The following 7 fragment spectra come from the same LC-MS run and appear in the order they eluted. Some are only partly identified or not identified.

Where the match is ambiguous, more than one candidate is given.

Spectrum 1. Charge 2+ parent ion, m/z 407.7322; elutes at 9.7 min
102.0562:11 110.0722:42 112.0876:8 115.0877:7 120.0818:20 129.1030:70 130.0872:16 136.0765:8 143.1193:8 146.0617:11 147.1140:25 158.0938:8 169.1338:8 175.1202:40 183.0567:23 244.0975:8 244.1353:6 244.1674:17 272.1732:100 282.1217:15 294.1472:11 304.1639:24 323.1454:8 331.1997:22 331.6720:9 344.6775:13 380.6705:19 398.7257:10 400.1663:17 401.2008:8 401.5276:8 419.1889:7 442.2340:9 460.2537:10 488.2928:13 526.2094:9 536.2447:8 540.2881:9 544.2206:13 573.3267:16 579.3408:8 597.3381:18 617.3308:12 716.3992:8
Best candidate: no confident match
Observed mass: 813.450 Da

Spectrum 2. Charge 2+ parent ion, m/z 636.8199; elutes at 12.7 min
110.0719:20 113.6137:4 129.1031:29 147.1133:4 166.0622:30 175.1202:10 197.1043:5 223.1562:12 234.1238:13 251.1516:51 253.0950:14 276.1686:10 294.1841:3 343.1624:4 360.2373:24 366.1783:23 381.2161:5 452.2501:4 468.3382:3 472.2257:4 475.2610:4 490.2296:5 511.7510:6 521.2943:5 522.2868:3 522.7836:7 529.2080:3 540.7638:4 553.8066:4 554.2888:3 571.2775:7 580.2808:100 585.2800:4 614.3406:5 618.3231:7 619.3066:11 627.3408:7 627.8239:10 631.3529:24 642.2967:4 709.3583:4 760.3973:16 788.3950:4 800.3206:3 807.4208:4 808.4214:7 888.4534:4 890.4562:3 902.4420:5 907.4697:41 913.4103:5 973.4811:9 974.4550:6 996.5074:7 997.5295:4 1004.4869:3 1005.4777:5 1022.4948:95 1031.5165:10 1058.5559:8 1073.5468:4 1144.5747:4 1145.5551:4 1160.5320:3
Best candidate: not identified
Observed mass: 1271.625 Da

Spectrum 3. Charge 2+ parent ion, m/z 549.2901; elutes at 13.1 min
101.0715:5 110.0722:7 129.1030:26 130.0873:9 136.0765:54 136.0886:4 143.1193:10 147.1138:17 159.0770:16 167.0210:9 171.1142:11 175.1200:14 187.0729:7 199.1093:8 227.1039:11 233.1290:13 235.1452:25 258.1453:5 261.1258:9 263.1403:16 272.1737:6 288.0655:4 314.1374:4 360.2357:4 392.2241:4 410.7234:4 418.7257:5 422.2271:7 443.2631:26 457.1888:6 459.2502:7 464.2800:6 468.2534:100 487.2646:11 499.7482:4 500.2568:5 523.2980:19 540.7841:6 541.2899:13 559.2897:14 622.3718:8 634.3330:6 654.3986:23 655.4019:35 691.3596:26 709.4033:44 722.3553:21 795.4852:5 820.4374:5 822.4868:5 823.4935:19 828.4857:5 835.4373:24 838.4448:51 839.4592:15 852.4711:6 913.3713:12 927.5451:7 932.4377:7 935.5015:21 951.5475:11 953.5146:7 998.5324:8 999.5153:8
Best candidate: VYLYHSSTK
Estimated probability: 95%
Monoisotopic mass: 1096.5553 Da | Precursor mass error: +9.4 ppm | Observed mass: 1096.566 Da | Stretches of unproven order: S6-T8
Peak identities:
H immonium 110.0722
y1-H2O 129.1030
y1-NH3 130.0873
Y immonium 136.0765
y1 147.1138
a2 235.1452
b2 263.1403
y4 422.2271
y8++ 499.7482
y5 559.2897
y6 722.3553
y7 835.4373

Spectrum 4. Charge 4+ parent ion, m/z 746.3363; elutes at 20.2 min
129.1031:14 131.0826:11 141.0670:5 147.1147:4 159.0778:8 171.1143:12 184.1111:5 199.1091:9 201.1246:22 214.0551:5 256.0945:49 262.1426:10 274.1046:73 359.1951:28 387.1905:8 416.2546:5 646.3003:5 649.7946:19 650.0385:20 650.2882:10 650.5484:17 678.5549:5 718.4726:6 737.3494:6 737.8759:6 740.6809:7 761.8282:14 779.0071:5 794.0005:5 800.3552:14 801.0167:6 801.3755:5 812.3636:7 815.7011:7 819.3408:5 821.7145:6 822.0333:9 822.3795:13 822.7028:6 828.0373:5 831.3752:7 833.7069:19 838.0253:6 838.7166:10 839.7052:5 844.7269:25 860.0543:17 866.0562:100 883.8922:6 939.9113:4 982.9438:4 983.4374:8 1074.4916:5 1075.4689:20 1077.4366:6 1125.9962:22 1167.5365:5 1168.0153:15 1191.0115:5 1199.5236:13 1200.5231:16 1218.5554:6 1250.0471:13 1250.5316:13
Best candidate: no reliable match
Observed mass: 2981.316 Da

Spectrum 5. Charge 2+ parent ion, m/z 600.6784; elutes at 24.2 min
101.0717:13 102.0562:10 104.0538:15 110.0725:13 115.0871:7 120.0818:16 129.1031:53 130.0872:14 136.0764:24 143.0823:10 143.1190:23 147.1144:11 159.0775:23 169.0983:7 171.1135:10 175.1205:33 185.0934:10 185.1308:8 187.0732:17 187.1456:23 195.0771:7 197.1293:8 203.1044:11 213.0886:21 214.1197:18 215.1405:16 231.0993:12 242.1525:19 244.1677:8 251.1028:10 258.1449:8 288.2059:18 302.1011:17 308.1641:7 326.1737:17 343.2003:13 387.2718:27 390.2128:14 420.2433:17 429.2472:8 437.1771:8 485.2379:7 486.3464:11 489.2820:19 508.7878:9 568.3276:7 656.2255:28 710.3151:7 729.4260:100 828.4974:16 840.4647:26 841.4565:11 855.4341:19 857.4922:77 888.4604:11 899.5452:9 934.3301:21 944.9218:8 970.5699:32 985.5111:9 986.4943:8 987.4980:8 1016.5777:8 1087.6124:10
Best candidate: unidentified
Observed mass: 1199.342 Da

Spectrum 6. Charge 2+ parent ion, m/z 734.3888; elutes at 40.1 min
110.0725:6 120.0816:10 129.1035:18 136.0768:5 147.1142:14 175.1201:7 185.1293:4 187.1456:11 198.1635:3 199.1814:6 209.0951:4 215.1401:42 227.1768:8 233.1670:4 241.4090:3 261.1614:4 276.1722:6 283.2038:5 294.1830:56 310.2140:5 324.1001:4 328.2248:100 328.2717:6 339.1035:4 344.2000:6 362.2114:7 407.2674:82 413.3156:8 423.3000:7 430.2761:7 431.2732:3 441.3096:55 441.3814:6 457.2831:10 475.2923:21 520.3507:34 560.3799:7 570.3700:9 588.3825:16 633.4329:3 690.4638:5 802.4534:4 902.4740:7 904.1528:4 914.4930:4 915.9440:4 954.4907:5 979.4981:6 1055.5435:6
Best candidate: unassigned
Observed mass: 1466.763 Da

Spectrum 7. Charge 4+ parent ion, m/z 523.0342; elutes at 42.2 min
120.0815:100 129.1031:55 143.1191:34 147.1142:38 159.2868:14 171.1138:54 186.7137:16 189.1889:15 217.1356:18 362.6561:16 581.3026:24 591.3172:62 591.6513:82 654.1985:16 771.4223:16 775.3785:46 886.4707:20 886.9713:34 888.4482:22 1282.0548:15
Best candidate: VAFPTKDLTDILGHFESAK
Estimated probability: 90%
Monoisotopic mass: 2088.0892 Da | Precursor mass error: +8.9 ppm | Observed mass: 2088.108 Da | Stretches of unproven order: V1-A2, P4-L12, G13-H14, F15-A18
Peak identities:
F immonium 120.0815
y1-H2O 129.1031
a2 143.1191
y1 147.1142
b2 171.1138
y5 581.3026
y16+++ 591.3172
y16+++ isotope 591.6513
y7 775.3785
y16++ 886.4707
y16++ isotope 886.9713

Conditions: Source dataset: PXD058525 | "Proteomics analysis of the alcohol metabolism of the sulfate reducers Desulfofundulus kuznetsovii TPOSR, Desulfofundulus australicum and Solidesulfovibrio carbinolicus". Label-free proteomics of sulfate-reducing bacteria grown on different alcohols as electron donors, with lactate as a non-alcohol control, to identify the alcohol dehydrogenases and aldehyde oxidoreductases used. Desulfofundulus kuznetsovii TPOSR was grown on methanol, ethanol, propanediols, butanol, pentanol and heptanol, with and without cobalt and vitamin B12. Desulfofundulus australicum and Solidesulfovibrio carbinolicus were grown on methanol, ethanol and lactate, in biological triplicates. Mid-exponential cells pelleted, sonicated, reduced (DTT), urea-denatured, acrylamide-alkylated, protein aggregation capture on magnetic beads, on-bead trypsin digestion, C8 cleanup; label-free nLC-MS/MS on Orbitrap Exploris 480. The sample: material: cells; genotype: wild type; treatment: electron donor: methanol; dose: 20 mM; medium: sulfate basal medium with cobalt and vitamin B12; time: mid-exponential phase. Protease: trypsin. Instrument: Orbitrap Exploris 480, HCD.